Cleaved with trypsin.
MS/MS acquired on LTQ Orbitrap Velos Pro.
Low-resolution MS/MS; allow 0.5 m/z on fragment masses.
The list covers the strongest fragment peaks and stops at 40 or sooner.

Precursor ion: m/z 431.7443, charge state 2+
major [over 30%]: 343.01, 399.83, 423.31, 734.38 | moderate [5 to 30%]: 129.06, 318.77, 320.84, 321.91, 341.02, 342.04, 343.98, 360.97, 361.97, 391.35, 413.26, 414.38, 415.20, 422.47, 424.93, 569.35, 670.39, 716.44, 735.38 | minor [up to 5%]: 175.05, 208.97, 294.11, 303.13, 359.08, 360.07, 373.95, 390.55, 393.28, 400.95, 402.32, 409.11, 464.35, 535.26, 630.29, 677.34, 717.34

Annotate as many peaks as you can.
y1-H2O (129.06); y2 (294.11); y3 (393.28); y4 (464.35); y5 (535.26); b7 (569.35); y7 (677.34); b8 (716.44); y8 (734.38); y8 M+1 (735.38)

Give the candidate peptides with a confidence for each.
KGAAAAVM(ox)K, probability 0.99

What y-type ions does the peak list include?
y2, y3, y4, y5, y7 and y8.

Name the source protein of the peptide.
Potassium-transporting ATPase ATP-binding subunit (kdpB, P9WPU3), residues 417 to 425.

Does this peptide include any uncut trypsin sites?
The sequence shows 1: after K1.

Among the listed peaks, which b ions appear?
b7 and b8.